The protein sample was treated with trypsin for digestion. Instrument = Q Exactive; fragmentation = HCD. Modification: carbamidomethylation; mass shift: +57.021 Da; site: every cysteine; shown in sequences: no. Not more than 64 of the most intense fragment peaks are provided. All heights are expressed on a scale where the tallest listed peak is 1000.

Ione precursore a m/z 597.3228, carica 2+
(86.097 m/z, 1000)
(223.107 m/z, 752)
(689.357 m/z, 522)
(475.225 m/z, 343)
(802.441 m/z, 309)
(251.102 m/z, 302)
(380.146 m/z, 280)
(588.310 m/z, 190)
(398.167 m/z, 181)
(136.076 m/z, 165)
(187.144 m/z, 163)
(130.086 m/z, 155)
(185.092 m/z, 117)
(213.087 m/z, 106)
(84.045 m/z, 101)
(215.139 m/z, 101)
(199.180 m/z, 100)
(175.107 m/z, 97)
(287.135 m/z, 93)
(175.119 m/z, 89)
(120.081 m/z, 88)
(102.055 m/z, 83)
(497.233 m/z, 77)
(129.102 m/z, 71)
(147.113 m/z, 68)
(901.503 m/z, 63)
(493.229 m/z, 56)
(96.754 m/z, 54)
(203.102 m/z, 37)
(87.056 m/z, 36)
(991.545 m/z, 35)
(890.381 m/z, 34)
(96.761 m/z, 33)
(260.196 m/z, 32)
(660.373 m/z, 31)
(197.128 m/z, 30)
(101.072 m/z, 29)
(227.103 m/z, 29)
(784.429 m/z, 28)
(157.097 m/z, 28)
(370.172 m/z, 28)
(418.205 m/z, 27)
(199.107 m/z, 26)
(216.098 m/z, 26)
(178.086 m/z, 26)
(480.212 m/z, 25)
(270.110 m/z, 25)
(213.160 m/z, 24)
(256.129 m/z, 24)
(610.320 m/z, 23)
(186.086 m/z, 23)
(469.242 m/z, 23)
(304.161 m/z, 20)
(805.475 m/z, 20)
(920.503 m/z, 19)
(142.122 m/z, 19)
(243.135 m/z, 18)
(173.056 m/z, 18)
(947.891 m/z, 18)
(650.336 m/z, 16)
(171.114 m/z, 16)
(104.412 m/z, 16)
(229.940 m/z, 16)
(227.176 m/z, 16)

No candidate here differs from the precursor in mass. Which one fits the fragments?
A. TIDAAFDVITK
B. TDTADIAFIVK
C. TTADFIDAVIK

Option C. Number of matched b and y ions: 2 for A, 2 for B and 6 for C.

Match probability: 99%
Assignments: immonium L/I 86.097 | immonium F 120.081 | y1-18 129.102 | y1-17 130.086 | y1 147.113 | a2 175.107 | b2-18 185.092 | b2 203.102 | b3-18 256.129 | y2 260.196 | y7 805.475 | y8 920.503 | y9 991.545